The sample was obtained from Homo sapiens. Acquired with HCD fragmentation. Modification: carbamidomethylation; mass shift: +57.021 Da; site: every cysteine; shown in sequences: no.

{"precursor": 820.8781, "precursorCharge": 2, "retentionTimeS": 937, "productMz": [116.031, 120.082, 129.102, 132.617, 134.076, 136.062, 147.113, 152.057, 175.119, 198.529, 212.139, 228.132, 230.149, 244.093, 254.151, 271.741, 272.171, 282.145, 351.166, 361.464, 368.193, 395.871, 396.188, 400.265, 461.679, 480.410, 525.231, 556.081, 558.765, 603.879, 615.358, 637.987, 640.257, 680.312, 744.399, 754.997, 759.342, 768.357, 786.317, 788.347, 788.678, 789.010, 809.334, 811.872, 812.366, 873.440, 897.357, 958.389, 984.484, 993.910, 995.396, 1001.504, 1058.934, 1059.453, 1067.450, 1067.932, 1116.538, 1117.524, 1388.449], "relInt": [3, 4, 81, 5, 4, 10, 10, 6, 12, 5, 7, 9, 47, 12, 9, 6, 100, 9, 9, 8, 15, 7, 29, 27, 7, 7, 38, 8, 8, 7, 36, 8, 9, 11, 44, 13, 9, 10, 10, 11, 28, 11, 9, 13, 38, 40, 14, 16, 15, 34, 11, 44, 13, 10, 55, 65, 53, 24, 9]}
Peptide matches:
1) (pyro)-QGINEDQEESQKPR (confidence 0.99)
Modifications: cyclisation to pyroglutamate on the N-terminus; Elemental formula: C66H105N21O28; Calculated mass: 1639.7438 Da; Mass error: -1.3 ppm; Backbone bonds with an ion: 10 of 13; Source protein: tRNA methyltransferase 10 homolog A (TRMT10A, Q8TBZ6); Observed mass: 1639.742 Da; Stretches of unproven order: Q1-I3, S10-Q11
Peaks accounted for: 175.12: y1, 272.17: y2, 400.27: y3, 615.36: y5, 744.40: y6, 873.44: y7, 1001.50: y8, 1116.54: y9, 558.77: y9(2+), 680.31: y11(2+), 282.15: b3, 396.19: b4, 525.23: b5, 640.26: b6, 897.36: b8, 984.48: y8-NH3, 254.15: a3, 368.19: a4, 811.87: prec-H2O(2+), 812.37: prec-NH3(2+), 228.13: int(IN), 244.09: int(NE)